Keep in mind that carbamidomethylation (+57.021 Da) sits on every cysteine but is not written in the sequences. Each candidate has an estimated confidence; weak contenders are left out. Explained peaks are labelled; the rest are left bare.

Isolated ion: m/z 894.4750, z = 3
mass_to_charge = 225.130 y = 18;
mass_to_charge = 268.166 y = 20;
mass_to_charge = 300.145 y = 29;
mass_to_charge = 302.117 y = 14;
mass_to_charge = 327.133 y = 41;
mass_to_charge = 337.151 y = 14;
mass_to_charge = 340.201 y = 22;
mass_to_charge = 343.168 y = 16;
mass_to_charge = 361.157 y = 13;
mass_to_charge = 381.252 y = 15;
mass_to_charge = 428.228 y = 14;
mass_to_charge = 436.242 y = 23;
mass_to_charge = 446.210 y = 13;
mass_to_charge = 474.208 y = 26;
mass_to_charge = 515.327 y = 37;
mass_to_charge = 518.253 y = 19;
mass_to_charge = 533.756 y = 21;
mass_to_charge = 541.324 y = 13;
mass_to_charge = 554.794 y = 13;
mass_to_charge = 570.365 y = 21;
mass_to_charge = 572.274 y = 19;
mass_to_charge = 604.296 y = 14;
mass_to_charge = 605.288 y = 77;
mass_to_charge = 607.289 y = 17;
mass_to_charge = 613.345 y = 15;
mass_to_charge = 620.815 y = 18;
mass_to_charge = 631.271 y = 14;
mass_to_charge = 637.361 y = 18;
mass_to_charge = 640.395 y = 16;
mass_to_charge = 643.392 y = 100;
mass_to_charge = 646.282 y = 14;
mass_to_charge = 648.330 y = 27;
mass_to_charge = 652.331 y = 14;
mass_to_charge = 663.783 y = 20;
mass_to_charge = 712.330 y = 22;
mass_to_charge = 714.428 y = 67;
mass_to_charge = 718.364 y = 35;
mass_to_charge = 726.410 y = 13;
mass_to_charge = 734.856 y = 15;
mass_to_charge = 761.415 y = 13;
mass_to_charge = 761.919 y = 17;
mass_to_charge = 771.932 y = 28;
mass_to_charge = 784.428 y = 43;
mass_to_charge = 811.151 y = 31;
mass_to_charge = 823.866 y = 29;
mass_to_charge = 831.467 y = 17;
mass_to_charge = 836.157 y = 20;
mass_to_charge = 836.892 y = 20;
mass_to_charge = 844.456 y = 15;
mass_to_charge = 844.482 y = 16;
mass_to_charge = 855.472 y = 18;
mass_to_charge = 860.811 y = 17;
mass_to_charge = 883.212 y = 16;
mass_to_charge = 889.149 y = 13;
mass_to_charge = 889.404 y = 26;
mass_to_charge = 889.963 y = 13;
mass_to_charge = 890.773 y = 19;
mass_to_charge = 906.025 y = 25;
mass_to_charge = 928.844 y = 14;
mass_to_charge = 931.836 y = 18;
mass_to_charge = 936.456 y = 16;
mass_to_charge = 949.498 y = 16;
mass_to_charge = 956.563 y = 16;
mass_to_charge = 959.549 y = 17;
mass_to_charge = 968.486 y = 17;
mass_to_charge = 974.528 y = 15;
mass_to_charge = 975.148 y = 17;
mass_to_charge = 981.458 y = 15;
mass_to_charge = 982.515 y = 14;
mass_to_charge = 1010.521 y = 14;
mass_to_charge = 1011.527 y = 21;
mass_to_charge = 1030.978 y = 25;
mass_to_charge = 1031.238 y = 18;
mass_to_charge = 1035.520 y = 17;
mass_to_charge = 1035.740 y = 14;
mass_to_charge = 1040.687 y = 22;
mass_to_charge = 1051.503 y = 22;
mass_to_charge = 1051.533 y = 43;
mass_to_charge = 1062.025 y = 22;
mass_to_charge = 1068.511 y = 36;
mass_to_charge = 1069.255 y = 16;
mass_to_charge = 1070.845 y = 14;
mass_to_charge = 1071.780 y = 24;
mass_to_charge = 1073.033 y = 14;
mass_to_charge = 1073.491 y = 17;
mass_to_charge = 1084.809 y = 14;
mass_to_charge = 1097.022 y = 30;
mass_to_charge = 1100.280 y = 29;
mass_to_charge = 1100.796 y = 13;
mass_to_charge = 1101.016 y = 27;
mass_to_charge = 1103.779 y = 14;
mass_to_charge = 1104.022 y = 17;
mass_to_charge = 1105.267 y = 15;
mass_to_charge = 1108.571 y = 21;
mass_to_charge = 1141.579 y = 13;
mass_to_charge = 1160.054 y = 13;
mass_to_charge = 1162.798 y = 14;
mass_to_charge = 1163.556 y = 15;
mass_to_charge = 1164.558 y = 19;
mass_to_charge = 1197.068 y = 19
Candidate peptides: unknown
Observed mass: 2680.403 Da

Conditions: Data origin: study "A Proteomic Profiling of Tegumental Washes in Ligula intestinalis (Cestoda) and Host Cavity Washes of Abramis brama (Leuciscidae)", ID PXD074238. Sample details: extract: PBS wash with protease inhibitors. The digestion used trypsin. Data acquired on timsTOF Pro.